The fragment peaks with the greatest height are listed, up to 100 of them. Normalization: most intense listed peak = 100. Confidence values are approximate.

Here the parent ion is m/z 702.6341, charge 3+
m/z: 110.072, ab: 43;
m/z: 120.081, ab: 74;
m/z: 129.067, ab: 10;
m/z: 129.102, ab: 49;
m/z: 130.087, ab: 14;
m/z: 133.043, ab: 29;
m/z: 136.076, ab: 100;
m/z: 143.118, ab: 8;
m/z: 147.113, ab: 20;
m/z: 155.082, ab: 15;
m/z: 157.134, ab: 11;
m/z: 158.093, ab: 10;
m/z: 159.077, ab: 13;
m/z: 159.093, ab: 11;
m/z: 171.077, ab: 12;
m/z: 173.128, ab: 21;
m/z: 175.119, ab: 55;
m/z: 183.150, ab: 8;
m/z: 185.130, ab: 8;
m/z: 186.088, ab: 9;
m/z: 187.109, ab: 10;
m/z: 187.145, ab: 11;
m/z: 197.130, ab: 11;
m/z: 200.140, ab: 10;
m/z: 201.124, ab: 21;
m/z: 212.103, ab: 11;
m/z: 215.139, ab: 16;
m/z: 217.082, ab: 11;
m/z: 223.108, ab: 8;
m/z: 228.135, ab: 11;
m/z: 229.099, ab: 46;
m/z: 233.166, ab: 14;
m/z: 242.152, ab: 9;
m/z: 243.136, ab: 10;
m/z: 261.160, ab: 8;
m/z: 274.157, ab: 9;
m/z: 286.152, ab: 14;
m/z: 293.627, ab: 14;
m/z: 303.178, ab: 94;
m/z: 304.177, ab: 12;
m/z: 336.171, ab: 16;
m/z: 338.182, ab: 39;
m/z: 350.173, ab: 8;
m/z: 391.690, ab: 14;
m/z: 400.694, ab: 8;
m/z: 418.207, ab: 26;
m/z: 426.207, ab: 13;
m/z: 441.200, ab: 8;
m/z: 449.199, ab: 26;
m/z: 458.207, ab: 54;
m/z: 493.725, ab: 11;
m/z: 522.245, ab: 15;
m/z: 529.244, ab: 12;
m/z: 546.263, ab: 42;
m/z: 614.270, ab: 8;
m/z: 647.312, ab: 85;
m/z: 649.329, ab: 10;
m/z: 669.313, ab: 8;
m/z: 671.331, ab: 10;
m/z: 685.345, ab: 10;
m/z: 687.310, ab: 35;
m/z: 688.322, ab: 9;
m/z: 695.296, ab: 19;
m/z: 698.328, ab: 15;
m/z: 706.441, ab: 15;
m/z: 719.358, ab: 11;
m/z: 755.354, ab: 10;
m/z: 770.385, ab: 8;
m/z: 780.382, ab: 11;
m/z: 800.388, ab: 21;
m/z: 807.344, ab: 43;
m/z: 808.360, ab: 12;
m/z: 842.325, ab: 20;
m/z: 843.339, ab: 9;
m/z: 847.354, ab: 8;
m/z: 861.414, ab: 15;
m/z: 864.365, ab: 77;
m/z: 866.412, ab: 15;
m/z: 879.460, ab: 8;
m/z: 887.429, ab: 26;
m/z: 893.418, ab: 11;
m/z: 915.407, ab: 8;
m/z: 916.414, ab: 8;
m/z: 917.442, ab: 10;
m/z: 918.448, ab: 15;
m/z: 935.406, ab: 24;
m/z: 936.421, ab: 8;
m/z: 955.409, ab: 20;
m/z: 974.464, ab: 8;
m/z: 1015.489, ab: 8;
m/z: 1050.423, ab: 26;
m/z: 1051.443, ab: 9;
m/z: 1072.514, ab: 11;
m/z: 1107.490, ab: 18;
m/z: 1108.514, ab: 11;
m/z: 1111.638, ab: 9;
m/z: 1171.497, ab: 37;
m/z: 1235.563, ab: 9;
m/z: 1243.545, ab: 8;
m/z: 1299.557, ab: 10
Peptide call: C[Pyro-carbamidomethyl]LPGFHM[Oxidation]LTDAGC[Carbamidomethyl]TQDQR
Est. probability: 65%
Next best: n/a
What each peak is: Imm-H at 110.072; Imm-F at 120.081; int(AG) at 129.067; Imm-C(cam) at 133.043; int(PG) at 155.082; y1-NH3 at 158.093; y1 at 175.119; int(LT-CO) at 187.145; int(LT-H2O) at 197.130; int(LT) at 215.139; int(TD) at 217.082; a2 at 229.099; y2-NH3 at 286.152; y2 at 303.178; y3 at 418.207; y4-NH3 at 529.244; y4 at 546.263; y5 at 647.312; b6 at 695.296; y6 at 807.344; b7 at 842.325; y7 at 864.365; y16-H2O++ at 916.414; y8 at 935.406; b8 at 955.409; y9 at 1050.423; b10-CH4SO at 1107.490; b10 at 1171.497; b12 at 1299.557

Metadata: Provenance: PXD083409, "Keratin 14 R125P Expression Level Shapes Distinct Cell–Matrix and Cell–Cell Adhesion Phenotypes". The sample was prepared from Homo sapiens. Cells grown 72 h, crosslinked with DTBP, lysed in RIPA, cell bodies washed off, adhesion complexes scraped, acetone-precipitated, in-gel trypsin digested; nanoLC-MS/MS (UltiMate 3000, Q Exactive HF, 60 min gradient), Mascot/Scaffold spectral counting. The sample: material: integrin adhesion complexes from keratinocytes; time: 72 h culture; extract: DTBP-crosslinked integrin adhesion complex isolation, in-gel trypsin digestion. Protease: trypsin. Analysis was carried out on Q Exactive HF.